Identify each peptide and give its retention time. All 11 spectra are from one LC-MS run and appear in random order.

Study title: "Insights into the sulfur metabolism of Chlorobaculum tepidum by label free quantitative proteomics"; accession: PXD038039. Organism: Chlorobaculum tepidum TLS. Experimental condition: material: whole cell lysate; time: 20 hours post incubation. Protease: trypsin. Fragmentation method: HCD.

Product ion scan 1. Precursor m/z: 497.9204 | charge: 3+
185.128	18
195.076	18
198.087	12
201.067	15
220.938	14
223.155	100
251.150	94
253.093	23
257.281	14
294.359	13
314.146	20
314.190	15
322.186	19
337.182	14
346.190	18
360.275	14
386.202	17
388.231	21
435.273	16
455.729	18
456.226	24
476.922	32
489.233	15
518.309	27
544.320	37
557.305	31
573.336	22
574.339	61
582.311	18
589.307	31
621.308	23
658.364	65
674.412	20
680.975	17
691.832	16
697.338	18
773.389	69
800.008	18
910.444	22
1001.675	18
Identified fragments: {"388.231": "y3+ +VNR", "544.320": "y5+ +GV", "658.364": "y6+ +N", "773.389": "y7+ +D", "910.444": "y8+ +H", "455.729": "y8++", "621.308": "y11++ +ALM[Oxidation]", "251.150": "b2+ +HL", "322.186": "b3+ +A", "435.273": "b4+ +L", "582.311": "b5+ +M[Oxidation]", "589.307": "y11-CH4SO++", "518.309": "b5-CH4SO+", "223.155": "a2+", "185.128": "internal LA", "253.093": "internal HD"}
Top candidate: HLALM[Oxidation]HDNGVVNR (prob. 0.99)
Elution time: 68.9 minutes

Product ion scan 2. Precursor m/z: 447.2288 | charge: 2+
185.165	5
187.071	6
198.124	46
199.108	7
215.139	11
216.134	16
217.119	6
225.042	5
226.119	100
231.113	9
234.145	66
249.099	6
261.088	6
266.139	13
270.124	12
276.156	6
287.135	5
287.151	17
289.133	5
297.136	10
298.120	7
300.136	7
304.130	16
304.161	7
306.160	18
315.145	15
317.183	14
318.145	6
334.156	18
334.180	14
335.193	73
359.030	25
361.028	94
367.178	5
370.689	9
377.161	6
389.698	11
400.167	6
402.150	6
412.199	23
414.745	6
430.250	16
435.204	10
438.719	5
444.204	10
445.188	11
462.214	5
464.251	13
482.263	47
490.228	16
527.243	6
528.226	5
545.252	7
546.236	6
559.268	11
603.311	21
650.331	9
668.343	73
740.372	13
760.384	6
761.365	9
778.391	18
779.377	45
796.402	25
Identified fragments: {"234.145": "y2+ +SK", "335.193": "y3+ +T", "482.263": "y4+ +F", "668.343": "y5+ +W", "796.402": "y6+ +Q", "226.119": "b2+ +PQ", "412.199": "b3+ +W", "559.268": "b4+ +F", "216.134": "y2-H2O+", "217.119": "y2-NH3+", "317.183": "y3-H2O+", "464.251": "y4-H2O+", "650.331": "y5-H2O+", "778.391": "y6-H2O+", "779.377": "y6-NH3+", "389.698": "y6-H2O++", "198.124": "a2+", "438.719": "prec-NH3++", "287.151": "internal QW-CO", "306.160": "internal WF-CO", "315.145": "internal QW", "334.156": "internal WF", "435.204": "internal WFT", "462.214": "internal QWF"}
Top candidate: PQWFTSK (prob. 0.99)
Elution time: 77.7 minutes

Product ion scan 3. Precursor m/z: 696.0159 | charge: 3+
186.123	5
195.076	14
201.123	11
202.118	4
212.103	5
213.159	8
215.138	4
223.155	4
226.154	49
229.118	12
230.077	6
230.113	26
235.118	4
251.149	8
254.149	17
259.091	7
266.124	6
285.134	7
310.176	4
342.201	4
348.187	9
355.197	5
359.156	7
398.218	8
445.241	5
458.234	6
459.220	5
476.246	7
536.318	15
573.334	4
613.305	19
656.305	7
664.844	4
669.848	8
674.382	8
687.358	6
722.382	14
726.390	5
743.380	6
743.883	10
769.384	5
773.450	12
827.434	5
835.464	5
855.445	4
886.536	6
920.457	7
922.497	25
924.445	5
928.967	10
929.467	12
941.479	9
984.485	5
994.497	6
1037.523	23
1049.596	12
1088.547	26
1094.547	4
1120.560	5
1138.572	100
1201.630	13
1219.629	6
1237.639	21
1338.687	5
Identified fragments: {"348.187": "y3+ +SNK", "476.246": "y4+ +Q", "613.305": "y5+ +H", "726.390": "y6+ +L", "827.434": "y7+ +T", "941.479": "y8+ +N", "1088.547": "y9+ +F", "1201.630": "y10+ +I", "1338.687": "y11+ +H", "669.848": "y11++", "743.380": "y12++ +F", "928.967": "y15++ +EEI", "230.113": "b2+ +TQ", "359.156": "b3+ +E", "458.234": "y4-H2O+", "459.220": "y4-NH3+", "924.445": "y8-NH3+", "855.445": "y14-H2O++", "920.457": "y15-NH3++", "984.485": "y16-NH3++", "212.103": "b2-H2O+", "202.118": "a2+", "398.218": "internal IFH", "743.883": "y12++ iso1", "929.467": "y15++ iso1"}
Top candidate: TQEEIFHIFNTLHQSNK (prob. 0.99)
Elution time: 141.5 minutes

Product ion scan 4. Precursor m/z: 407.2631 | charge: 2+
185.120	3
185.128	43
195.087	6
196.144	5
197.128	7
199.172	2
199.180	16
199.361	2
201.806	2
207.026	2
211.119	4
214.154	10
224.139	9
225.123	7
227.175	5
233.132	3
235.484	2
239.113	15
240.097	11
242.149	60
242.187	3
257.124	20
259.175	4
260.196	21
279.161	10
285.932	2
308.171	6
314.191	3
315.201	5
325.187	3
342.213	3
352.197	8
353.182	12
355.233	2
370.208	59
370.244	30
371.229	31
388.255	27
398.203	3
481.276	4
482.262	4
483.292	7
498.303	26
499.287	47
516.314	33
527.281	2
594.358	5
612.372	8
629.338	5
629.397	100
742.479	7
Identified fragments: {"260.196": "y2+ +LK", "388.255": "y3+ +Q", "516.314": "y4+ +Q", "629.397": "y5+ +L", "315.201": "y5++", "742.479": "y6+ +L", "185.128": "b2+ +AL", "242.187": "y2-H2O+", "370.244": "y3-H2O+", "371.229": "y3-NH3+", "498.303": "y4-H2O+", "499.287": "y4-NH3+", "612.372": "y5-NH3+", "199.180": "internal LL-CO", "214.154": "internal LQ-CO", "227.175": "internal LL", "242.149": "internal LQ", "257.124": "internal QQ", "355.233": "internal LLQ", "370.208": "internal LQQ", "483.292": "internal LLQQ"}
Top candidate: ALLQQLK (prob. 0.99)
Elution time: 84.8 minutes

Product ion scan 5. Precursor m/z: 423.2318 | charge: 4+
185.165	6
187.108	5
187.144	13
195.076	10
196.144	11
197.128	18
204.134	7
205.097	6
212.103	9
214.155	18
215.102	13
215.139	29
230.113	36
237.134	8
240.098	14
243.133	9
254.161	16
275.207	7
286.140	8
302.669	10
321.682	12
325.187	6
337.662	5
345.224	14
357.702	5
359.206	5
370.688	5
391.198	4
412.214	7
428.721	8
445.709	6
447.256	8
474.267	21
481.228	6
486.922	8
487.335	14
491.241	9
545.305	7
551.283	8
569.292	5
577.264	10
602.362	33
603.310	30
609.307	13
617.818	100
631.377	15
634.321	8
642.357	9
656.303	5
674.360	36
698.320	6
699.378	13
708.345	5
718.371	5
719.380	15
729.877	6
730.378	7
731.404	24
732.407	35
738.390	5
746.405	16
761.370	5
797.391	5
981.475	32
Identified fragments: {"345.224": "y3+ +AVR", "474.267": "y4+ +E", "603.310": "y5+ +E", "370.688": "y6++ +H", "797.391": "y7+ +G", "981.475": "y9+ +PS", "491.241": "y9++", "569.292": "y10++ +R", "617.818": "y11++ +P", "412.214": "y11+++", "674.360": "y12++ +I", "738.390": "y13++ +Q", "215.139": "b2+ +LT", "609.307": "y11-NH3++", "729.877": "y13-NH3++", "197.128": "b2-H2O+", "325.187": "b3-H2O+", "187.144": "a2+", "212.103": "internal TQ-H2O", "230.113": "internal TQ", "254.161": "internal PR", "730.378": "y13-NH3++ iso1"}
Top candidate: LTQIPRPSGHEEAVR (prob. 0.99)
Elution time: 67.1 minutes

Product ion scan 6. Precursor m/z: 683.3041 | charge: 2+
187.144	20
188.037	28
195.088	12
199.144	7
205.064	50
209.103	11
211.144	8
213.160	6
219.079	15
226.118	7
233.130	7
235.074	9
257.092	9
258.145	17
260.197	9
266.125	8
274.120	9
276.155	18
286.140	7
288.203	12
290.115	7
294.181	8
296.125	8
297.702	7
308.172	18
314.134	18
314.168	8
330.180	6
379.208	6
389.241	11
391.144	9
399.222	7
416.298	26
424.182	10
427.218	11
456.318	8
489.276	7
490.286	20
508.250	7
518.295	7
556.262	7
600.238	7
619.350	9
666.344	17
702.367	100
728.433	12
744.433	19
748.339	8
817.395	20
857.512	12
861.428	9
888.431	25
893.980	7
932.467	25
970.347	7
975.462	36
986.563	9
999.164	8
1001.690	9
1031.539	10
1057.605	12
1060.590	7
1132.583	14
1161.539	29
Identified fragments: {"276.155": "y2+ +EK", "389.241": "y3+ +I", "490.286": "y4+ +T", "702.367": "y6+ +PD", "817.395": "y7+ +D", "888.431": "y8+ +A", "975.462": "y9+ +S", "1161.539": "y10+ +W", "205.064": "b2+ +GM[Oxidation]", "391.144": "b3+ +W", "258.145": "y2-H2O+", "600.238": "b6-CH4SO+", "296.125": "internal PDT-H2O", "314.134": "internal PDT", "427.218": "internal PDTI", "556.262": "internal PDTIE"}
Top candidate: GM[Oxidation]WSADPDTIEK (prob. 0.99)
Probably mixed in: SM[Oxidation]TVALDDETIR (2+, m/z 683.83): b2+ 235.074, y2+ 288.203, y4+ 518.295, y7+ 861.428, y8+ 932.467, y9+ 1031.539, y10+ 1132.583
Elution time: 79.9 minutes

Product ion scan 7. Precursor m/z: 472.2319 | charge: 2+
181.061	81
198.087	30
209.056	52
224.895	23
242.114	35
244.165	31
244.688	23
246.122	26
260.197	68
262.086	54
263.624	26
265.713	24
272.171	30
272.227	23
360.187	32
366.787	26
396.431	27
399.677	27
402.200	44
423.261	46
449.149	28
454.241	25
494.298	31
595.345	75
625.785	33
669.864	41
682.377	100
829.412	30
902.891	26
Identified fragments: {"260.197": "y2+ +IK", "423.261": "y3+ +Y", "494.298": "y4+ +A", "595.345": "y5+ +T", "682.377": "y6+ +S", "829.412": "y7+ +M[Oxidation]", "262.086": "b2+ +NM[Oxidation]", "198.087": "b2-CH4SO+"}
Top candidate: NM[Oxidation]STAYIK (prob. 0.99)
Elution time: 41.8 minutes

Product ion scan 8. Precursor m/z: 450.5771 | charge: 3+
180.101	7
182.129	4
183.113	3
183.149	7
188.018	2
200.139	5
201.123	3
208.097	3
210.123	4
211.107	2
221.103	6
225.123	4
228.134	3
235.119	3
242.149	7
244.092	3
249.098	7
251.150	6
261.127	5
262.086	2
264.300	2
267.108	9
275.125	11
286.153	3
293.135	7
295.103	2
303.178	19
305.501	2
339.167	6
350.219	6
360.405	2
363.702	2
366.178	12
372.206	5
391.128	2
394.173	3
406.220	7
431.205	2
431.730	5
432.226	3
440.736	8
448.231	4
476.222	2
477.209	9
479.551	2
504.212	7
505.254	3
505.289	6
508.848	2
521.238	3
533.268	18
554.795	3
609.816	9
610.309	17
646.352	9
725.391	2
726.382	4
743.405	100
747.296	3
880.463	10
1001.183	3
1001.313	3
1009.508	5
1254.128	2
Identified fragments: {"303.178": "y2+ +QR", "533.268": "y4+ +TE", "646.352": "y5+ +I", "743.405": "y6+ +P", "372.206": "y6++", "880.463": "y7+ +H", "440.736": "y7++", "1009.508": "y8+ +E", "505.254": "y8++", "554.795": "y9++ +V", "242.149": "b2+ +IQ", "286.153": "y2-NH3+", "725.391": "y6-H2O+", "726.382": "y6-NH3+", "431.730": "y7-H2O++", "609.816": "y10-H2O++", "610.309": "y10-NH3++", "225.123": "b2-NH3+", "200.139": "internal QV-CO", "228.134": "internal QV", "235.119": "internal HP", "249.098": "internal EH-H2O", "267.108": "internal EH", "366.178": "internal VEH"}
Top candidate: IQVEHPITEQR (prob. 0.99)
Probably mixed in: LM[Oxidation]NEQDVVIHH (3+, m/z 450.89): b2+ 261.127, y2+ 293.135, y3+ 406.220, b4+ 504.212, y4+ 505.289, b6+ 747.296
Elution time: 59.7 minutes

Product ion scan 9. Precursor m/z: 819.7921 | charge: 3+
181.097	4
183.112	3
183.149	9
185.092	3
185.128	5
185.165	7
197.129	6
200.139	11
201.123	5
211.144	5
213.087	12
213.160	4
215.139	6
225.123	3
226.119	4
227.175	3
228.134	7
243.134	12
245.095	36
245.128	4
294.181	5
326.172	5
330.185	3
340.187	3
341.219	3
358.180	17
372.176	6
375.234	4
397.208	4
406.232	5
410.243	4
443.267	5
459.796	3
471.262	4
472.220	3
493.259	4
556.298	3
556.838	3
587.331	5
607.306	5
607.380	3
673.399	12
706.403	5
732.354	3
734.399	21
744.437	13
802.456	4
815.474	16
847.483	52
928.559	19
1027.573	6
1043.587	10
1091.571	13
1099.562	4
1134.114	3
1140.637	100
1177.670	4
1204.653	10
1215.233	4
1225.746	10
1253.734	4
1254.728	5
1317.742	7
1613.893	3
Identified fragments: {"375.234": "y3+ +SIR", "673.399": "y6+ +GQI", "744.437": "y7+ +A", "815.474": "y8+ +A", "928.559": "y9+ +I", "1043.587": "y10+ +D", "1140.637": "y11+ +P", "587.331": "b5+", "734.399": "b6+ +F", "847.483": "b7+ +I", "1091.571": "b9+ +PM[Oxidation]", "1204.653": "b10+ +L", "1317.742": "b11+ +I", "1027.573": "b9-CH4SO+", "1253.734": "b11-CH4SO+", "706.403": "a6+", "183.112": "internal IS-H2O", "183.149": "internal IP-CO", "185.092": "internal SP", "185.128": "internal IA", "201.123": "internal IS", "211.144": "internal IP", "213.087": "internal PD", "227.175": "internal LI", "245.095": "internal PM[Oxidation]", "245.128": "internal PF", "326.172": "internal IPD", "358.180": "internal IPM[Oxidation]", "397.208": "internal PDIA", "471.262": "internal IPM[Oxidation]L", "1254.728": "b11-CH4SO+ iso1"}
Top candidate: RVSPFFIPM[Oxidation]LIPDIAAGQISIR (prob. 0.99)
Elution time: 188.3 minutes

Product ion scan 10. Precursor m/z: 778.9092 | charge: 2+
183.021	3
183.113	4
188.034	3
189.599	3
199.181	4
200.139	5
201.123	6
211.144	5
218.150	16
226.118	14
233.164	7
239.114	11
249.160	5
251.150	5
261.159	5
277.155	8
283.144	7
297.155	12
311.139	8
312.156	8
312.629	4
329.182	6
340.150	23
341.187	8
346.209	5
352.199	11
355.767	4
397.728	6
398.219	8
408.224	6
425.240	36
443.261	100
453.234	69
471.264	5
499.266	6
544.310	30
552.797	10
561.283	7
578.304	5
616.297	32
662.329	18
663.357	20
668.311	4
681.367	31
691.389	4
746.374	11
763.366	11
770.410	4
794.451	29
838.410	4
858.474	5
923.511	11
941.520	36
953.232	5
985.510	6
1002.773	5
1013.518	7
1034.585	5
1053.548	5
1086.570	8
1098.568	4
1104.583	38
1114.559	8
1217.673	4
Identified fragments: {"218.150": "y2+ +AK", "346.209": "y3+ +Q", "443.261": "y4+ +P", "544.310": "y5+ +T", "681.367": "y6+ +H", "341.187": "y6++", "794.451": "y7+ +L", "397.728": "y7++", "941.520": "y8+ +F", "471.264": "y8++", "1104.583": "y9+ +Y", "552.797": "y9++", "1217.673": "y10+ +L", "340.150": "b3+ +[Gln->pyro-Glu]-QDL", "453.234": "b4+ +L", "616.297": "b5+ +Y", "763.366": "b6+ +F", "1013.518": "b8+ +LH", "1114.559": "b9+ +T", "200.139": "y2-H2O+", "201.123": "y2-NH3+", "329.182": "y3-NH3+", "663.357": "y6-H2O+", "923.511": "y8-H2O+", "1086.570": "y9-H2O+", "312.156": "a3+", "425.240": "a4+", "985.510": "a8+", "226.118": "internal PQ", "233.164": "internal FL-CO", "239.114": "internal HT", "249.160": "internal LY-CO", "251.150": "internal LH", "261.159": "internal FL", "277.155": "internal LY", "283.144": "internal YF-CO", "297.155": "internal PQA", "311.139": "internal YF", "352.199": "internal LHT", "398.219": "internal FLH", "499.266": "internal FLHT", "561.283": "internal YFLH"}
Top candidate: [Gln->pyro-Glu]-QDLLYFLHTPQAK (prob. 0.99)
Elution time: 164.5 minutes

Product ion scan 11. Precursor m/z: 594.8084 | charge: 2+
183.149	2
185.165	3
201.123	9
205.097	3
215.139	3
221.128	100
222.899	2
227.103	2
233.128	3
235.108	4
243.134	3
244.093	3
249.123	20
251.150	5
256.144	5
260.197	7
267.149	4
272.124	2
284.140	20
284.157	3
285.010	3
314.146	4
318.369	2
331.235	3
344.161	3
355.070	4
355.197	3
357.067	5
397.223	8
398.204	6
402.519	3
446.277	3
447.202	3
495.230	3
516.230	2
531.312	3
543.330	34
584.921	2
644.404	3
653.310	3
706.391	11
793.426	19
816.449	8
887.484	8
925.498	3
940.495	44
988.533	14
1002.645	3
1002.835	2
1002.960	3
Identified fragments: {"260.197": "y2+ +IK", "446.277": "y3+ +W", "543.330": "y4+ +P", "706.391": "y5+ +Y", "793.426": "y6+ +S", "940.495": "y7+ +F", "249.123": "b2+ +TF", "221.128": "a2+", "235.108": "internal FS", "256.144": "internal PW-CO", "284.140": "internal PW", "397.223": "internal PWI", "447.202": "internal YPW"}
Top candidate: TFFSYPWIK (prob. 0.99)
Elution time: 152.1 minutes